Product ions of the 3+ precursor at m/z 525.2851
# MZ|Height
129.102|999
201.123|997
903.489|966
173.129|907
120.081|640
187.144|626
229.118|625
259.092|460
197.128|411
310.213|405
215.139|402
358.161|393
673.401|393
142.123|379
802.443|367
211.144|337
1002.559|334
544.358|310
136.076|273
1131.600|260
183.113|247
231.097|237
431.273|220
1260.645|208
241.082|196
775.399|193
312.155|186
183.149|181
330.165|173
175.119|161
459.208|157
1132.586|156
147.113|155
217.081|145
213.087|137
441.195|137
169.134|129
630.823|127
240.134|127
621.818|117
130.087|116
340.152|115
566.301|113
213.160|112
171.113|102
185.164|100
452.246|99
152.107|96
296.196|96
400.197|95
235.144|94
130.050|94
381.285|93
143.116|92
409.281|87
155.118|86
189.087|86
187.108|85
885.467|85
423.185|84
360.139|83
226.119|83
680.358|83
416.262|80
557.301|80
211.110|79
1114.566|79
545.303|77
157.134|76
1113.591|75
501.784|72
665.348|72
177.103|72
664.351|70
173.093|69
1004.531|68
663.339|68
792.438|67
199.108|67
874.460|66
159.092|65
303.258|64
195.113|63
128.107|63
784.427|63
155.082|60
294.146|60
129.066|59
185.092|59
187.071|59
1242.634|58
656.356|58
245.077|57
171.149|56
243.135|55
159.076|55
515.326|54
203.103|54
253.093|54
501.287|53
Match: ITVEEVTEEIQRK, 0.99
PTMs: none; Formula: C67H116N18O25; Precursor error: -1.5 ppm; Intensity explained: 43%; Source protein: HOOK multi-domain protein (AA0117_g2950, A0A177DVM5); Measured neutral mass: 1572.833 Da; Cleavage: one end was not made by the enzyme; Stretches of unproven order: I1-T2, Q11-R12
Assignments:
129.10	y_1-H2O
130.09	y_1-NH3
147.11	y_1
187.14	a_2
197.13	b_2-H2O
215.14	b_2
296.20	b_3-H2O
312.16	int TVE-H2O
330.17	int TVE
340.15	int VEE-H2O
358.16	int VEE
360.14	int TEE
431.27	y_3
452.25	y_7++
459.21	int TVEE
501.78	y_8++
544.36	y_4
557.30	y_9-H2O++
566.30	y_9++
621.82	y_10-H2O++
630.82	y_10++
673.40	y_5
680.36	y_11++
784.43	y_6-H2O
802.44	y_6
903.49	y_7
1002.56	y_8
1113.59	y_9-H2O
1114.57	y_9-NH3
1131.60	y_9
1242.63	y_10-H2O
1260.65	y_10

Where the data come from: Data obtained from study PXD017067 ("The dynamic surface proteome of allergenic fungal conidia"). The sample: organism: Alternaria alternata; material: resting conidia. The proteins underwent trypsin digestion. Instrument: Q Exactive.